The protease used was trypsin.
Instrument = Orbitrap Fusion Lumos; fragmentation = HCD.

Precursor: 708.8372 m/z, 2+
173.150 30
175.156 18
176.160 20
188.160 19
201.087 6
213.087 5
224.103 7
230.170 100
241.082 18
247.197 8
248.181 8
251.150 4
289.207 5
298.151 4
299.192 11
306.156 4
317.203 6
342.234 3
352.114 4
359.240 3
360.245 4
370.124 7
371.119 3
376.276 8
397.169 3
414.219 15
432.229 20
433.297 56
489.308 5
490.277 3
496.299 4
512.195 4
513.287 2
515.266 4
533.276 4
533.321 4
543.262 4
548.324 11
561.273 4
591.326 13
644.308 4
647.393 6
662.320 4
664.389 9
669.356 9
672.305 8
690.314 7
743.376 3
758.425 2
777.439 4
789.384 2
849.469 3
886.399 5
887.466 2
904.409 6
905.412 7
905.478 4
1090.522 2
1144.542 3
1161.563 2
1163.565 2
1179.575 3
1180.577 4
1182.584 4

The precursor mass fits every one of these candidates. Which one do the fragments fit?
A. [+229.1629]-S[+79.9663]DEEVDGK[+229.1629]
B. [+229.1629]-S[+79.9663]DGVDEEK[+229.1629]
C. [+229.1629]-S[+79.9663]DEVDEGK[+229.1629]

A = [+229.1629]-S[+79.9663]DEEVDGK[+229.1629].

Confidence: 99%
Interpreted peaks: y1 +K[+229.1629] = 376.28, y2 +G = 433.30, y3 +D = 548.32, y4 +V = 647.39, y6 +EE = 905.48, b1 +[+229.1629]-S[+79.9663] = 397.17, b2 +D = 512.20, y5-H2O = 758.43, y6-H2O = 887.47, b2-H3PO4 = 414.22, b3-H3PO4 = 543.26, b4-H3PO4 = 672.31, b6-H3PO4 = 886.40, whole tag = 230.17